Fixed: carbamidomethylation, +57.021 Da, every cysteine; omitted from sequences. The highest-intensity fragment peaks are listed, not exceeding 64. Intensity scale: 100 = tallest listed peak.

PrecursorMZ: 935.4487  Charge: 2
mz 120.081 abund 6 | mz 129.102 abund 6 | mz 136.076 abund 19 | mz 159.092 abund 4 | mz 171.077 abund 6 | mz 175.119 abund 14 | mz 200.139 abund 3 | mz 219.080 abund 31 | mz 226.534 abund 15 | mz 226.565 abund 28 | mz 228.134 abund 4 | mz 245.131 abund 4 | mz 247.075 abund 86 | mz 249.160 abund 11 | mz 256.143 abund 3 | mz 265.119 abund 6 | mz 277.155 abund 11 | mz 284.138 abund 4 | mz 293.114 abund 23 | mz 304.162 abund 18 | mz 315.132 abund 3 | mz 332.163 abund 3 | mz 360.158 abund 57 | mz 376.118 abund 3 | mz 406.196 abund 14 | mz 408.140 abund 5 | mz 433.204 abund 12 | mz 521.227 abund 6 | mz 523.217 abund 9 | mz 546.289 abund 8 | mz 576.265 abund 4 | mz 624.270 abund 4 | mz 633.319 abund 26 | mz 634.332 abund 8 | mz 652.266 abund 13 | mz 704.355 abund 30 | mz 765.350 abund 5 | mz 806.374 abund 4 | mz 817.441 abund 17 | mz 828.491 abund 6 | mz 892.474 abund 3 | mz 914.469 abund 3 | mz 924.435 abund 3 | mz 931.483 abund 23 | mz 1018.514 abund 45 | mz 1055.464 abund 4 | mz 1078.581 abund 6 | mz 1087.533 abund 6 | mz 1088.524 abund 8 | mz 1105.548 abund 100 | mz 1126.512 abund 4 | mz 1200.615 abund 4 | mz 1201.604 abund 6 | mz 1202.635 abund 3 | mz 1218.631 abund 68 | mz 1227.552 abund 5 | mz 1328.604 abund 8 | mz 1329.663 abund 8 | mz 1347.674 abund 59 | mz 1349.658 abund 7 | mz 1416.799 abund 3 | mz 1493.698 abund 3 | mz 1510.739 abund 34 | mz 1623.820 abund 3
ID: DMLYELSSNLASLEER 0.99
Modifications: none
Precursor error: +0.1 ppm
Taxon: Fervidobacterium pennivorans
Measured neutral mass: 1868.883 Da
Annotated peaks:
* 136.08 = immonium Y
* 175.12 = y1
* 200.14 = int. NL-CO
* 219.08 = a2
* 228.13 = int. NL
* 245.13 = int. ML
* 247.08 = b2
* 249.16 = int. LY-CO
* 265.12 = int. YE-CO
* 277.16 = int. LY
* 293.11 = int. YE
* 304.16 = y2
* 332.16 = a3
* 360.16 = b3
* 406.20 = int. LYE
* 433.20 = y3
* 523.22 = b4
* 546.29 = y4
* 624.27 = a5
* 633.32 = y5
* 652.27 = b5
* 704.36 = y6
* 765.35 = b6
* 817.44 = y7
* 931.48 = y8
* 1018.51 = y9
* 1087.53 = y10-H2O
* 1088.52 = y10-NH3
* 1105.55 = y10
* 1200.62 = y11-H2O
* 1201.60 = y11-NH3
* 1218.63 = y11
* 1329.66 = y12-H2O
* 1347.67 = y12
* 1493.70 = y13-NH3
* 1510.74 = y13
* 1623.82 = y14

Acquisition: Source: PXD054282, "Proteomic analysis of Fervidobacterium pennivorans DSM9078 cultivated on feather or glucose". The specimen is from Fervidobacterium pennivorans DSM 9078. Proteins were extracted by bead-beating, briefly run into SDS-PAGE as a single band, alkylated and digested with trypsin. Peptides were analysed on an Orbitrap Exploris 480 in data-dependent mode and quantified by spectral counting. For digestion, trypsin was used. Instrument: Orbitrap Exploris 480.